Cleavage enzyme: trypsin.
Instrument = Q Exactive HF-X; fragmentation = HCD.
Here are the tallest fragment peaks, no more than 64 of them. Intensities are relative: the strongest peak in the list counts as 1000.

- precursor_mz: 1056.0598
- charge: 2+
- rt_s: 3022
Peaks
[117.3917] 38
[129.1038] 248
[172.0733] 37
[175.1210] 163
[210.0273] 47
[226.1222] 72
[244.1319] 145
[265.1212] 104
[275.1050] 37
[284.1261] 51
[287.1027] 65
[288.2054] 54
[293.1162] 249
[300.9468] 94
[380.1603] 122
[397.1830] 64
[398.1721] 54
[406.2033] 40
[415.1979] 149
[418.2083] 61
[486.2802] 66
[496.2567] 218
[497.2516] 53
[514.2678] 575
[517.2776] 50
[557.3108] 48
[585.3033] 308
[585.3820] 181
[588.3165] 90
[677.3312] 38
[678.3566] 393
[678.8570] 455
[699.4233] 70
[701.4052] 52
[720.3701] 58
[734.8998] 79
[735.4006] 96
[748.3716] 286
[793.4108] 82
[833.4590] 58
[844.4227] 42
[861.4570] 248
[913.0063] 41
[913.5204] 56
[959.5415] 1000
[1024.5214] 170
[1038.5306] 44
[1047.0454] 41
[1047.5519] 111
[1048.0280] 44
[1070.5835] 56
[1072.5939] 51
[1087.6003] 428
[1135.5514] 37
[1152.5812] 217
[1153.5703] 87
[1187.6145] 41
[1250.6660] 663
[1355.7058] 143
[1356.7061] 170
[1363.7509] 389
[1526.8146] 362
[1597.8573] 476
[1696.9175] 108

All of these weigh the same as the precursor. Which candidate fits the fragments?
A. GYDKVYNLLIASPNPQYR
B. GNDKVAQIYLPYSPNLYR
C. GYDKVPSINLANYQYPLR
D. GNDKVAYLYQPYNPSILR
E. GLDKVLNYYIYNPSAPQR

The answer is D. b and y ions matched in the spectrum: 3 for A, 10 for B, 3 for C, 21 for D and 1 for E.

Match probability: 99%
Annotated peaks: 172.0733 -> b2 | 175.1210 -> y1 | 226.1222 -> int. QP | 244.1319 -> int. DK | 287.1027 -> b3 | 288.2054 -> y2 | 397.1830 -> b4-H2O | 398.1721 -> b4-NH3 | 415.1979 -> b4 | 496.2567 -> b5-H2O | 514.2678 -> b5 | 557.3108 -> a6 | 585.3033 -> b6 | 585.3820 -> y5 | 699.4233 -> y6 | 748.3716 -> b7 | 833.4590 -> a8 | 844.4227 -> b8-NH3 | 861.4570 -> b8 | 913.0063 -> y15++ | 959.5415 -> y8 | 1024.5214 -> b9 | 1047.5519 -> precursor-NH3++ | 1070.5835 -> y9-NH3 | 1087.6003 -> y9 | 1135.5514 -> b10-NH3 | 1152.5812 -> b10 | 1250.6660 -> y10 | 1363.7509 -> y11 | 1526.8146 -> y12 | 1597.8573 -> y13 | 1696.9175 -> y14